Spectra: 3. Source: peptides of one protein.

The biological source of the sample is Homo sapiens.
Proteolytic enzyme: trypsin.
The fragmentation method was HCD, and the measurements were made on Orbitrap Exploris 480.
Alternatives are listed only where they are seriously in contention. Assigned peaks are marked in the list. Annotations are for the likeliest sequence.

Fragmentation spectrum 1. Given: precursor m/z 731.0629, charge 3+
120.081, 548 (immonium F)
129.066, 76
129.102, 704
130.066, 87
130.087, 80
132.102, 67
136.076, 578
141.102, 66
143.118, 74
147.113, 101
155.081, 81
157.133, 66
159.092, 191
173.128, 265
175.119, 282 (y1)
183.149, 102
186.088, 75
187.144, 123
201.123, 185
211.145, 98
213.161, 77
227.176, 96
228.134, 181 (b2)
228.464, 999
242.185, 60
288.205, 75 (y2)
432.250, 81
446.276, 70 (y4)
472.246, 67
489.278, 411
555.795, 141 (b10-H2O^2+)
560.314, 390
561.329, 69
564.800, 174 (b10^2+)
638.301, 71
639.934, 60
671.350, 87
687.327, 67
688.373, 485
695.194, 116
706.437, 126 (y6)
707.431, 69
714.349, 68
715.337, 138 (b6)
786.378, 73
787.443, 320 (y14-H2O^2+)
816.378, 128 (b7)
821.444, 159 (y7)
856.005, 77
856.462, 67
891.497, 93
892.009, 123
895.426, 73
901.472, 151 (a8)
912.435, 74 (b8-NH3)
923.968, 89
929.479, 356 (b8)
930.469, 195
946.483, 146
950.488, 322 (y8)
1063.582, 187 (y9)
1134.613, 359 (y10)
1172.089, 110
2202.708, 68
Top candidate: VQRSEDTLKALEDFLASLR
Reliability: 99%
Other possibilities: nothing close

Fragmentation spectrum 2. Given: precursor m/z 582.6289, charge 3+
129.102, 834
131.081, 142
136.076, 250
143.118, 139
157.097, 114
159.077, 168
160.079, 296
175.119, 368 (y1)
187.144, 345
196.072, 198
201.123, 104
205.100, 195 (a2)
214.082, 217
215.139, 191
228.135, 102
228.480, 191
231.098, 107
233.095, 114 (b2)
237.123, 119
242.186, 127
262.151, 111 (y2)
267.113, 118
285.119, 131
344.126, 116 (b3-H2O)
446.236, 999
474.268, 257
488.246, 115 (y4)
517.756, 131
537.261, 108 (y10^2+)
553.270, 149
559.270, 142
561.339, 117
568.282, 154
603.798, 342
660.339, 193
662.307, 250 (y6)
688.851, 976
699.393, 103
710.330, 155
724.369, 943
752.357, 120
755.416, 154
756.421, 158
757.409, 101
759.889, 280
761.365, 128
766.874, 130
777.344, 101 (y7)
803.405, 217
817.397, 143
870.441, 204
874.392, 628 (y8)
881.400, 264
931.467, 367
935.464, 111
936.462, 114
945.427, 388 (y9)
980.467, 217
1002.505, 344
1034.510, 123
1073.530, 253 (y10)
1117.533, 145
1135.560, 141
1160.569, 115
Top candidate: MTEVVLKAPDSSPESR
Reliability: 99%
Other possibilities: nothing close

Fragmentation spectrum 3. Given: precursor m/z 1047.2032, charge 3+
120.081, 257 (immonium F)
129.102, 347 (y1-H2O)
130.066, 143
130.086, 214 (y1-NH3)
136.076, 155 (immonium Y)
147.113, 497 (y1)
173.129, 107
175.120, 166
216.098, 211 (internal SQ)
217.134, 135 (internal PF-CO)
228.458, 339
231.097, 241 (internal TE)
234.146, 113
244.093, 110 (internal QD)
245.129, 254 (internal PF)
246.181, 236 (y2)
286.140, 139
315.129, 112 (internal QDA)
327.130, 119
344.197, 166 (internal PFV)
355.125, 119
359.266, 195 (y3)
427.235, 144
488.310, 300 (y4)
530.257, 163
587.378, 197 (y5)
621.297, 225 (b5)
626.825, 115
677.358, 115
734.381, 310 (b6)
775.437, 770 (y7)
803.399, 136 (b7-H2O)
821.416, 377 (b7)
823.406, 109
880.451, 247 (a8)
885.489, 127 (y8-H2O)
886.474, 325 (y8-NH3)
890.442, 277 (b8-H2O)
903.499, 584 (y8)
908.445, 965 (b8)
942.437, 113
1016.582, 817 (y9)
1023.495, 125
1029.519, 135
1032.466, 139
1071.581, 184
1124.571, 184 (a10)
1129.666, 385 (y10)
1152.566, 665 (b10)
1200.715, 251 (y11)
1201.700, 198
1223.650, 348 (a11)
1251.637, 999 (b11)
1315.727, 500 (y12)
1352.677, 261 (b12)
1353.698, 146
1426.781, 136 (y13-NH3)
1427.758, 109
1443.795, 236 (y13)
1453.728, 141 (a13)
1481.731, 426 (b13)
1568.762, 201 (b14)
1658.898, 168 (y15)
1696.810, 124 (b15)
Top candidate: ARYTELSSPFVTESQQDALLQGMVELVK
Reliability: 99%
Other possibilities: nothing close

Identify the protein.
Nesprin-2 (SYNE2, Q8WXH0).